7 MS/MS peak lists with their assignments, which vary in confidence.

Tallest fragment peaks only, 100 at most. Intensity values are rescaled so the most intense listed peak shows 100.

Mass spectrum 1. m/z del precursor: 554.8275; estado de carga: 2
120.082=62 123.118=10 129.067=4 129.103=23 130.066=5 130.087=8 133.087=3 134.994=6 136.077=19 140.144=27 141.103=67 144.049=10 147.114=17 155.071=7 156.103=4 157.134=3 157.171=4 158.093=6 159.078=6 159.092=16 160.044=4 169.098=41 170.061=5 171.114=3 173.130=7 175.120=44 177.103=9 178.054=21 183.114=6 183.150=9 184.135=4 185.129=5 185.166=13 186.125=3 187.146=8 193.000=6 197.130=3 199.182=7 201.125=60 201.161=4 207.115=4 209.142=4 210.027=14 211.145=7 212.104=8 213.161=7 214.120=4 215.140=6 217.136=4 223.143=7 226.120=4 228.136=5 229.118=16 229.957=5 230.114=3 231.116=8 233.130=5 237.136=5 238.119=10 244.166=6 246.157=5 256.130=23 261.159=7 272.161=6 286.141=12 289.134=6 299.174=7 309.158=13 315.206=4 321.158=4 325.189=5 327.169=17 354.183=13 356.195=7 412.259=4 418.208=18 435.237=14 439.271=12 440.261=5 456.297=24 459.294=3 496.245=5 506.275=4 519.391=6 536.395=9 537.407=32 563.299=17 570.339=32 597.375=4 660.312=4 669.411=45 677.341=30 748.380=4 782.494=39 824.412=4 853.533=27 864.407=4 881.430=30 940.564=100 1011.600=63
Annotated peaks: y1 +R = 175.120, y2 +A = 246.157, y4 +PL = 456.297, y5 +N = 570.339, y6 +V = 669.411, y7 +L = 782.494, y8 +A = 853.533, y9 +S = 940.564, y10 +A = 1011.600, b2 +PA = 169.098, b3 +S = 256.130, b4 +A = 327.169, y1-NH3 = 158.093, y4-NH3 = 439.271, b3-H2O = 238.119, b4-H2O = 309.158, a2 = 141.103, a3 = 228.136, a4 = 299.174, int(AL-CO) = 157.134, int(AS) = 159.078, int(PL-CO) = 183.150, int(AL) = 185.129, int(LV-CO) = 185.166, int(VN-CO) = 186.125, int(PL) = 211.145, int(NP) = 212.104, int(LV) = 213.161, int(VN) = 214.120, int(ASA) = 230.114, int(SAL) = 272.161, int(NPL) = 325.189
Top candidate: PASALVNPLAR (99%)
Monoisotopic mass: 1107.6400 Da | Intensity explained: 48% | Backbone bonds with an ion: 9 of 10 | Measured neutral mass: 1107.640 Da

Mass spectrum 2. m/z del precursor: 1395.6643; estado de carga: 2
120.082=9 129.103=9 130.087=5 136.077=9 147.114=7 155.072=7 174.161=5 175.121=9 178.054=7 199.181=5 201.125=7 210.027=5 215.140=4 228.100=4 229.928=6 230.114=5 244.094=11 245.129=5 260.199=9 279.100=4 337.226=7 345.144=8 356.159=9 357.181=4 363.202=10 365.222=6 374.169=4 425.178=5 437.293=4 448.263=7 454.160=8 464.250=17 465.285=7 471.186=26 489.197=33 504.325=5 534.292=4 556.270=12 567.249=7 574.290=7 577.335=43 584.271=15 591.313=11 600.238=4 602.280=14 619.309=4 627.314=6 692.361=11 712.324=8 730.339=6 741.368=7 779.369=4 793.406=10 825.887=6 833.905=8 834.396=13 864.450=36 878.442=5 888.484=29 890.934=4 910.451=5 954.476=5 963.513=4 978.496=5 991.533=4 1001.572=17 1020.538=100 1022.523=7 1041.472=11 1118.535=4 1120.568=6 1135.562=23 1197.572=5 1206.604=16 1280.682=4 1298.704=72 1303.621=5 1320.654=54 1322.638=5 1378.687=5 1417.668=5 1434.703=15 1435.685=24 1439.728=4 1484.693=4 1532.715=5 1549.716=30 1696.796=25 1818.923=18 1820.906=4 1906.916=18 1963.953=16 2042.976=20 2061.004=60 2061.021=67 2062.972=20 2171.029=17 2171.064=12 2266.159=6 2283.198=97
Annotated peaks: y1 +R = 175.121, y3 +ST = 363.202, y4 +T = 464.250, y5 +I = 577.335, y6 +D = 692.361, y7 +T = 793.406, y8 +A = 864.450, y9 +V = 963.513, y10 +G = 1020.538, y11 +D = 1135.562, y12 +A = 1206.604, y13 +N = 1320.654, y14 +N[Deamidated] = 1435.685, y15 +N = 1549.716, y16 +F = 1696.796, y18 +PL = 1906.916, y19 +G = 1963.953, y20 +P = 2061.004, b4 = 374.169, b5 +D = 489.197, b6 +I = 602.280, b7 +Q = 730.339, y11-NH3 = 1118.535, y13-NH3 = 1303.621, y14-H2O = 1417.668, y20-H2O = 2042.976, y21-H2O = 2171.029, b3-H2O = 228.100, b4-H2O = 356.159, b5-H2O = 471.186, b6-H2O = 584.271, b7-H2O = 712.324, a6 = 574.290, int(IT) = 215.140, int(TQ) = 230.114, int(QD) = 244.094, int(TQD) = 345.144, int(QDI) = 357.181, int(PGPL) = 365.222, Imm-F = 120.082
Top candidate: SGTQDIQPGPLFNN[Deamidated]NADGVATDITSTR (65%); else SGTQDIQPGPLFN[Deamidated]NNADGVATDITSTR (30%)
Positional isomers that this scan does not fully resolve.
Measured neutral mass: 2789.314 Da

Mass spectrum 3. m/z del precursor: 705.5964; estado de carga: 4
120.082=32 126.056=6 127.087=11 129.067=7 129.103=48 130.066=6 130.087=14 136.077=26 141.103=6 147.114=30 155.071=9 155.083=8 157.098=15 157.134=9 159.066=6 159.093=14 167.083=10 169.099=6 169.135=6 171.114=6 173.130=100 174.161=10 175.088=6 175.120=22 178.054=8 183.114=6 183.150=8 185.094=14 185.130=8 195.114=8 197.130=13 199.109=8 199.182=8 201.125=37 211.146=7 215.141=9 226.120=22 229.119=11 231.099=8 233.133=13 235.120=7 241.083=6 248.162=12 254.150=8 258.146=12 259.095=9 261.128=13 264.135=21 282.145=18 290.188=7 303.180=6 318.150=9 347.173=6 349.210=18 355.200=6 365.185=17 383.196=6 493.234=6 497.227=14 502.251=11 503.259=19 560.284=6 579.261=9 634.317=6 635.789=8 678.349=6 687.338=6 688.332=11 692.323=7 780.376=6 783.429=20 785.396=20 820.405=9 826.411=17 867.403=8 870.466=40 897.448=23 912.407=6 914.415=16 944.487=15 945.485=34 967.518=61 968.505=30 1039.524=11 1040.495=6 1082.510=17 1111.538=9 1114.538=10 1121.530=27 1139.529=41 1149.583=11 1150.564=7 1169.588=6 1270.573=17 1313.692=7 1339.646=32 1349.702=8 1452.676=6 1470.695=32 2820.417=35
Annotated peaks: y1 +K = 147.114, y2 +T = 248.162, y3 +T = 349.210, y7 = 783.429, y8 +S = 870.466, y9 +P = 967.518, y13 = 1349.702, b2 +SI = 201.125, b3 +G = 258.146, b4 +P = 355.200, b11 = 1114.538, b13 +PQ = 1339.646, b14 +M = 1470.695, y1-H2O = 129.103, y1-NH3 = 130.087, b2-H2O = 183.114, b14-H2O = 1452.676, b17-H2O²⁺ = 867.403, a2 = 173.130, int(GPA) = 226.120, int(PPS-H2O) = 264.135, int(PPS) = 282.145, int(PPST) = 383.196, int(PHTPQM) = 692.323, Imm-F = 120.082
Top candidate: SIGPAESHPHTPQMPPSTPSSSFLTTK (90%)
Monoisotopic mass: 2818.3596 Da | Intensity explained: 41% | Backbone bonds with an ion: 12 of 26 | Measured neutral mass: 2818.356 Da | Cleavage: one end was not made by the enzyme

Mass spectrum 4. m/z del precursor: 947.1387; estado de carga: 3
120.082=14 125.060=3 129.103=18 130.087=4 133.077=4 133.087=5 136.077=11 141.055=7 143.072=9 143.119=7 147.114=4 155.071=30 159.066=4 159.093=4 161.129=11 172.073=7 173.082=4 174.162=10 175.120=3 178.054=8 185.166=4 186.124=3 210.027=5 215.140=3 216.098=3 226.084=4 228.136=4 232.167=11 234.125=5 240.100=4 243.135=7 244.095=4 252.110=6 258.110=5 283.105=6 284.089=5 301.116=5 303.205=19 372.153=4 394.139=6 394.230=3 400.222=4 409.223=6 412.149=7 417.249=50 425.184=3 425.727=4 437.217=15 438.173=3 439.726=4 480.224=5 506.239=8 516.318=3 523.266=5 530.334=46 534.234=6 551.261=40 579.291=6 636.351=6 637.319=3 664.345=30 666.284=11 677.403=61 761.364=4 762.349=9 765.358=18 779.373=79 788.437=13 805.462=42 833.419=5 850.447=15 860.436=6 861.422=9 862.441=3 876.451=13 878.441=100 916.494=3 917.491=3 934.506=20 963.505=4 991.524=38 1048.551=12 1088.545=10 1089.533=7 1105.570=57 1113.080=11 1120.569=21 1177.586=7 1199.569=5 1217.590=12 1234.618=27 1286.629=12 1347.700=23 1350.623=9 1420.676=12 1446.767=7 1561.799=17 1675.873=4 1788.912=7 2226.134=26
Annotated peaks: none made
Top candidate: unidentified
Measured neutral mass: 2838.394 Da

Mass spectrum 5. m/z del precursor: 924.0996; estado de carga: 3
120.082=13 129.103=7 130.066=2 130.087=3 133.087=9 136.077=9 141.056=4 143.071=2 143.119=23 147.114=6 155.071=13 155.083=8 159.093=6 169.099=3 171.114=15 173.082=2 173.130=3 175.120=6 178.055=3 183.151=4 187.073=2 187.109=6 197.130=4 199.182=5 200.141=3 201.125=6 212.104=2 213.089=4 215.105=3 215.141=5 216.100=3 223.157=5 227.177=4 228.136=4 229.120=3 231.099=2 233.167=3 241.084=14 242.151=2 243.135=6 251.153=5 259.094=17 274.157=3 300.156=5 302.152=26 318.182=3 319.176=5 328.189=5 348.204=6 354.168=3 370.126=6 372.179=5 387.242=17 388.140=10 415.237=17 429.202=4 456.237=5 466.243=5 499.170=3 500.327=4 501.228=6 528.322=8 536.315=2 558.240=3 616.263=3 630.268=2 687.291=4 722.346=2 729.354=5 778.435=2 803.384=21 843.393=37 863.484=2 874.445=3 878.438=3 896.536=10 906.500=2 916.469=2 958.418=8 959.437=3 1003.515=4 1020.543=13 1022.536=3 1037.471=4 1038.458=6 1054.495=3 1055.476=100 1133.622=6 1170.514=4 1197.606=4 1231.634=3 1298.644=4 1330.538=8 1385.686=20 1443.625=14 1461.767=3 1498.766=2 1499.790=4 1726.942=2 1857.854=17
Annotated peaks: y1 +R = 175.120, y3 +SG = 319.176, y4 +H = 456.237, y5 +C[Carbamidomethyl] = 616.263, y6 +L = 729.354, y7 +N = 843.393, y8 +N[Deamidated] = 958.418, y9 +P = 1055.476, y10 +D = 1170.514, y11 +C[Carbamidomethyl] = 1330.538, y12 +L = 1443.625, y16 = 1857.854, b2 +GI = 171.114, b3 +E = 300.156, b4 +E = 429.202, b5 +E = 558.240, b6 +E = 687.291, y3-NH3 = 302.152, y9-H2O = 1037.471, y9-NH3 = 1038.458, a2 = 143.119, int(GFI) = 318.182, int(IEE-H2O) = 354.168, int(EEE-H2O) = 370.126, int(IEE) = 372.179, int(EEE) = 388.140, int(LPGF) = 415.237, int(PGFIL) = 528.322, Imm-F = 120.082
Top candidate: GIEEEEILPGFILC[Carbamidomethyl]DPN[Deamidated]NLC[Carbamidomethyl]HSGR (85%); else GIEEEEILPGFILC[Carbamidomethyl]DPNN[Deamidated]LC[Carbamidomethyl]HSGR (10%)
Positional isomers that this scan does not fully resolve.
Monoisotopic mass: 2769.2738 Da | Intensity explained: 50% | Backbone bonds with an ion: 17 of 23 | Measured neutral mass: 2769.277 Da

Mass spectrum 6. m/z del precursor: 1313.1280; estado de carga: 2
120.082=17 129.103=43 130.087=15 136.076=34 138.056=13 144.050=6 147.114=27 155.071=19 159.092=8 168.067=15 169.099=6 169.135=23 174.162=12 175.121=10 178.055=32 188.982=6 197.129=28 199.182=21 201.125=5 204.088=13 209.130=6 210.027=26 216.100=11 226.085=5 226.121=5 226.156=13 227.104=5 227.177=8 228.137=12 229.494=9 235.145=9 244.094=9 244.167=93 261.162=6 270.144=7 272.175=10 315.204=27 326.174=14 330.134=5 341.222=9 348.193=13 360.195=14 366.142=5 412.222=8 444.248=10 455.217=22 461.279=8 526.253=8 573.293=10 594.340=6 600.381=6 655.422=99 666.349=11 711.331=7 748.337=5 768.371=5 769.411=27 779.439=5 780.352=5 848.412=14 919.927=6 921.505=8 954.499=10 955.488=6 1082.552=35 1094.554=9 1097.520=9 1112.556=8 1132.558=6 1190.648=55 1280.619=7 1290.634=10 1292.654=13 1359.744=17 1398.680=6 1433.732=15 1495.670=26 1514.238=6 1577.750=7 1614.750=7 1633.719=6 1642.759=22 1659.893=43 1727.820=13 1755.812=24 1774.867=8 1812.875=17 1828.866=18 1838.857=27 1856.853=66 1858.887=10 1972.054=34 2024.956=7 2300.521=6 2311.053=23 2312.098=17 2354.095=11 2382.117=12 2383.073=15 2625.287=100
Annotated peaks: y1 +K = 147.114, y2 +P = 244.167, y3 +A = 315.204, y4 +E = 444.248, y5 +E = 573.293, y7 +PV = 769.411, b8 = 848.412, b13 = 1495.670, b13²⁺ = 748.337, b14 +F = 1642.759, b15 +L = 1755.812, b16 +T = 1856.853, b20 = 2311.053, b21 +A = 2382.117, y1-H2O = 129.103, y1-NH3 = 130.087, y2-H2O = 226.156, b16-H2O = 1838.857, b16-H2O²⁺ = 919.927, a15 = 1727.820, a16 = 1828.866, int(PVE) = 326.174, int(EEA) = 330.134, int(PVEE) = 455.217, int(PVEEA) = 526.253, Imm-F = 120.082, Imm-Y = 136.076
Top candidate: MVGSYGPRPEEYEFLTPVEEAPK (90%)
Monoisotopic mass: 2624.2469 Da | Intensity explained: 37% | Backbone bonds with an ion: 10 of 22 | Measured neutral mass: 2624.241 Da | Cleavage: one end was not made by the enzyme

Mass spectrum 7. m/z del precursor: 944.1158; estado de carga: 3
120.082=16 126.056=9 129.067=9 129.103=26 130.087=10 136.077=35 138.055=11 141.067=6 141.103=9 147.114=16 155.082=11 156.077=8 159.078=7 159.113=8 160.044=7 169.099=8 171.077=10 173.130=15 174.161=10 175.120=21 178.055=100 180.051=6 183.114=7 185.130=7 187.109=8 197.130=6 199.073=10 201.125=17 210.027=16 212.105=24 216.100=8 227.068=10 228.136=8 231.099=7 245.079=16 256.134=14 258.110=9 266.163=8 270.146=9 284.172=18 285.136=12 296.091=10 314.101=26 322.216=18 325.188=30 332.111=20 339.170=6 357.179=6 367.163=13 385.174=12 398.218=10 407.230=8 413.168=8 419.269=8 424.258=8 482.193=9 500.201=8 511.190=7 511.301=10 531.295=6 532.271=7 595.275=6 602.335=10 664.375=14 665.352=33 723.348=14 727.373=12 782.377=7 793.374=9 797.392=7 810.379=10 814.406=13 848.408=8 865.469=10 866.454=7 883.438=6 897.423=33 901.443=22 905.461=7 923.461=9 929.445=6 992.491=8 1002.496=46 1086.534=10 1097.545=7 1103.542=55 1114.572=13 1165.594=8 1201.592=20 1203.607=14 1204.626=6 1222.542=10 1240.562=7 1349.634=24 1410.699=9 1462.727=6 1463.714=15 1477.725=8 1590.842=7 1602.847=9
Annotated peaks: y1 +K = 147.114, y2 +H = 284.172, y3 +N = 398.218, y4 +L = 511.301, y6 +TD = 727.373, y7 +S = 814.406, y8 +S = 901.443, y9 +T = 1002.496, y10 +T = 1103.542, y14 = 1477.725, b2 +ED = 245.079, b3 +S = 332.111, b12 = 1240.562, y1-H2O = 129.103, y1-NH3 = 130.087, y2-H2O = 266.163, y7-NH3 = 797.392, y8-H2O = 883.438, b2-H2O = 227.068, b3-H2O = 314.101, b4-H2O = 413.168, b5-H2O = 500.201, b12-H2O = 1222.542
Top candidate: EDSVSLN[Deamidated]GNHSVLSSTVTTSSTDLNHK (75%); else EDSVSLNGN[Deamidated]HSVLSSTVTTSSTDLNHK (15%)
Measured neutral mass: 2829.326 Da

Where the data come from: The sample under study is from Homo sapiens. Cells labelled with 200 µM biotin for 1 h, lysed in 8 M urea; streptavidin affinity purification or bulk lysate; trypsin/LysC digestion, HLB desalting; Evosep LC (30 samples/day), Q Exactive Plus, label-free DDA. The sample was digested using trypsin. The peak lists were processed by MaxQuant, which moves fragments of known charge to their 1+ m/z.